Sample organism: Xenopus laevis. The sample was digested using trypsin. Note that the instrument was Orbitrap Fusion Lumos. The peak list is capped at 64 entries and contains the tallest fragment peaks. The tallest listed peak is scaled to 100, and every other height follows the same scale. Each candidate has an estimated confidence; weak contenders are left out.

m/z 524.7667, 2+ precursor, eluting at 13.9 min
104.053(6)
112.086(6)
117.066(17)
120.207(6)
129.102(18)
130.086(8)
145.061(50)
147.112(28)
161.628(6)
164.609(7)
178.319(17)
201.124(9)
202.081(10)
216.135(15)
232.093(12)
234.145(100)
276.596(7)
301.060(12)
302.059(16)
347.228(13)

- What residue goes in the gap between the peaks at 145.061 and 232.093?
  Here the gap is 87.032, a match for serine (S) with its residue mass of 87.032.

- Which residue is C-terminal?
  Lysine, K.

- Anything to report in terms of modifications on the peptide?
  No, none to report.

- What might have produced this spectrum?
    SGSNNELISK (98%)

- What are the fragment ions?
  y1 147.112
y2 234.145
y3 347.228
b2 145.061
b3 232.093
y1-H2O 129.102
y1-NH3 130.086
y2-H2O 216.135
a2 117.066
internal IS 201.124
internal SN 202.081

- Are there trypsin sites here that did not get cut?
  None were missed.

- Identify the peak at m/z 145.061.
  m/z 145.061, ion b2, the first 2 residues (SG), charge 1+.